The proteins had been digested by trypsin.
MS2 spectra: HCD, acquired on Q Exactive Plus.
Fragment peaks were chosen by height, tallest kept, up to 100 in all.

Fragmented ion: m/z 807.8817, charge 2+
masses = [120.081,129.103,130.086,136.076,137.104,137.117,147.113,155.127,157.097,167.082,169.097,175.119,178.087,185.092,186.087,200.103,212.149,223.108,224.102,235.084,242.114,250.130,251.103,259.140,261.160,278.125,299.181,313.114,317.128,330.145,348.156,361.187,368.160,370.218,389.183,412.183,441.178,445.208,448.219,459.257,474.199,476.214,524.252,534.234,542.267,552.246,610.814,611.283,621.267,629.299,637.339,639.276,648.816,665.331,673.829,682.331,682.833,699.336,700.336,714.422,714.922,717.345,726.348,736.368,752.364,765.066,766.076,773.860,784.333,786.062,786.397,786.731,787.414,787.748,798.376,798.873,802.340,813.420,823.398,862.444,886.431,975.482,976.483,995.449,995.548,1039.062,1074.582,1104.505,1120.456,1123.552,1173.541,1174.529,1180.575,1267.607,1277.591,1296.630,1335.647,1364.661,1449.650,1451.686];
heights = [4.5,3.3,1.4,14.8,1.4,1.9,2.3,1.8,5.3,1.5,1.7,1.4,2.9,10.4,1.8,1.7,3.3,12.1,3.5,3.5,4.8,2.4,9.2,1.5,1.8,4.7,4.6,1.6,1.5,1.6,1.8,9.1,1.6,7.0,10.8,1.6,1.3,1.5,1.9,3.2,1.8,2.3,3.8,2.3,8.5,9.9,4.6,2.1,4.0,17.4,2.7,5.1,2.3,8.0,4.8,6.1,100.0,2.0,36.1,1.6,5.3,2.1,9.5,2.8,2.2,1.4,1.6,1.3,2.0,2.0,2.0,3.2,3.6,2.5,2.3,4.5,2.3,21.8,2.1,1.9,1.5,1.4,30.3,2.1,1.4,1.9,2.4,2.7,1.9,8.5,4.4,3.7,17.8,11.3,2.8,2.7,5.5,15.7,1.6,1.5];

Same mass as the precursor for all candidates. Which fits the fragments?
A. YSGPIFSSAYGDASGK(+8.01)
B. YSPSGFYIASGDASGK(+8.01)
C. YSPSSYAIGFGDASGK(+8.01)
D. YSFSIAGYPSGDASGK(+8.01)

Best fit: B

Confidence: secure, 99%
Ions assigned:
- 120.08: F immonium
- 136.08: Y immonium
- 137.12: y1-18
- 155.13: y1
- 157.10: SP-28 internal
- 167.08: SP-18 internal
- 185.09: SP internal
- 212.15: y2
- 223.11: a2
- 224.10: PSG-18 internal
- 242.11: PSG internal
- 251.10: b2
- 299.18: y3
- 330.15: b3-18
- 348.16: b3
- 368.16: GFY internal
- 370.22: y4
- 389.18: PSGF internal
- 474.20: b5-18
- 524.25: y6-18
- 542.27: y6
- 552.25: PSGFY internal
- 611.28: y7-18
- 621.27: b6-18
- 629.30: y7
- 639.28: b6
- 665.33: PSGFYI internal
- 673.83: y14-18^2
- 682.33: y8-18
- 682.83: y14^2
- 700.34: y8
- 717.35: y15-18^2
- 726.35: y15^2
- 784.33: b7-18
- 798.87: p-18^2
- 802.34: b7
- 813.42: y9
- 976.48: y10
- 1123.55: y11
- 1180.58: y12
- 1267.61: y13
- 1364.66: y14
- 1451.69: y15